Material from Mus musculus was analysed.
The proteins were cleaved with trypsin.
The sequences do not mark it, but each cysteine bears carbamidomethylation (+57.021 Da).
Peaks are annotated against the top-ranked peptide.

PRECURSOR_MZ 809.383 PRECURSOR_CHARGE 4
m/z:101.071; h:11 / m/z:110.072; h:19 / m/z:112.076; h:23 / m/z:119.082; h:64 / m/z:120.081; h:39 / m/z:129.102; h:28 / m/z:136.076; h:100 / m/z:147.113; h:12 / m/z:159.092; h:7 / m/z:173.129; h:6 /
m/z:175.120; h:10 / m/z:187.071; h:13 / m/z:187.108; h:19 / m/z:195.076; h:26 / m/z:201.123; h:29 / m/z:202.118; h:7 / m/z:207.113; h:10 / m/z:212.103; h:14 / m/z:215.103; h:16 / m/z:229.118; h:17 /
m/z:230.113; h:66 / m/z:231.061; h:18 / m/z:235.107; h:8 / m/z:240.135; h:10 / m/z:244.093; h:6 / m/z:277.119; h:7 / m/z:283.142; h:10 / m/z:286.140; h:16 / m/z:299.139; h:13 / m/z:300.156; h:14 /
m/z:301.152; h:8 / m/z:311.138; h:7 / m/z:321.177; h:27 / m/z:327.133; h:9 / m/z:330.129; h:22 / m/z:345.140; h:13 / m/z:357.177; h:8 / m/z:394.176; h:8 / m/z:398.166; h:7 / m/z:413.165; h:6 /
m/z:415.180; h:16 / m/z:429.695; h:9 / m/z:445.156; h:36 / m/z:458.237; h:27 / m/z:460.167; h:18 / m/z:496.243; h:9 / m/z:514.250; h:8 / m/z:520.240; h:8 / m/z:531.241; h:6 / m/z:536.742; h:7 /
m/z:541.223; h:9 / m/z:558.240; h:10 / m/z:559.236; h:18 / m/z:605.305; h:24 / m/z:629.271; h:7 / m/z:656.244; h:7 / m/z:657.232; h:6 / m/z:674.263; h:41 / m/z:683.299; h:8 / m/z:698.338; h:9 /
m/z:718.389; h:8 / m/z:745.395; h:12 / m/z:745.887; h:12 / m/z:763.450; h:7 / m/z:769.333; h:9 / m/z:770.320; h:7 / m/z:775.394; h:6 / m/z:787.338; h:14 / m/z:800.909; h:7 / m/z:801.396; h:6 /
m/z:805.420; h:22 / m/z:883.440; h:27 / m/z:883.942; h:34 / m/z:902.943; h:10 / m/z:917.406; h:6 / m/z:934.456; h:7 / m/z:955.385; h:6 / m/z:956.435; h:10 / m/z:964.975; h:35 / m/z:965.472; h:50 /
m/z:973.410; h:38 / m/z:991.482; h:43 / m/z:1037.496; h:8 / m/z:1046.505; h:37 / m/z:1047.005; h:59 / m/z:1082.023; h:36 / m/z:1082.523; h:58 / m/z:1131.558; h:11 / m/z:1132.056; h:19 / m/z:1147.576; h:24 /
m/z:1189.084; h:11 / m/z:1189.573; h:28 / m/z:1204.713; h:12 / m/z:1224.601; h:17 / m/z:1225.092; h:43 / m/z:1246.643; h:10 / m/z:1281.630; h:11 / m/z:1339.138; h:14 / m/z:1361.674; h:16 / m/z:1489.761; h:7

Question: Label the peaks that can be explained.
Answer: 147.113 (y1 +K), 321.177 (y3 +SS), 458.237 (y4 +H), 605.305 (y5 +F), 718.389 (y6 +L), 240.135 (y6+++), 805.420 (y7 +S), 934.456 (y8 +E), 991.482 (y9 +G), 496.243 (y9++), 1147.576 (y10 +K(fo)), 1246.643 (y11 +V), 1361.674 (y12 +D), 1489.761 (y13 +K), 883.440 (y15++ +FE), 964.975 (y16++ +Y), 1046.505 (y17++ +Y), 1082.023 (y18++ +A), 1131.558 (y19++ +V), 1224.601 (y21++ +AD), 230.113 (b2 +TQ), 345.140 (b3 +D), 460.167 (b4 +D), 559.236 (b5 +V), 674.263 (b6 +D), 973.410 (b9 +IAD), 129.102 (y1-H2O), 800.909 (y14-H2O++), 801.396 (y14-NH3++), 1037.496 (y17-H2O++), 212.103 (b2-H2O), 327.133 (b3-H2O), 541.223 (b5-H2O), 657.232 (b6-NH3), 769.333 (b7-H2O), 770.320 (b7-NH3), 202.118 (a2), 531.241 (a5), 173.129 (SL-CO internal), 187.071 (AD internal), 187.108 (DV-CO internal), 201.123 (SL internal), 207.113 (AY-CO internal), 215.103 (DV internal), 229.118 (DI internal), 231.061 (DD internal), 235.107 (AY internal), 244.093 (QD internal), 277.119 (FE internal), 283.142 (YF-CO internal), 286.140 (ADV internal), 300.156 (DIA internal), 311.138 (YF internal), 330.129 (DDV internal), 357.177 (ADVA internal), 415.180 (DIAD internal), 445.156 (DDVD internal), 520.240 (FEKD internal), 101.071 (Imm-Q), 110.072 (Imm-H), 120.081 (Imm-F), 136.076 (Imm-Y), 883.942 (y15++ iso1), 965.472 (y16++ iso1), 1047.005 (y17++ iso1), 1082.523 (y18++ iso1), 1132.056 (y19++ iso1), 1225.092 (y21++ iso1)

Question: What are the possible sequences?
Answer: {"TQDDVDIADVAYYFEKDVK(fo)GESLFHSSK": 0.90}

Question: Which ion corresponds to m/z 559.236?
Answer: The ion b5 gives the peak at m/z 559.236; it corresponds to the first 5 residues (TQDDV), charge 1+.

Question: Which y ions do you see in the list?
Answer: y1, y3, y4, y5, y6, y7, y8, y9, y10, y11, y12, y13, y15, y16, y17, y18, y19 and y21.

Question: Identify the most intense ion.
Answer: m/z 136.076 is assigned as Imm-Y, that is, the immonium ion of tyrosine.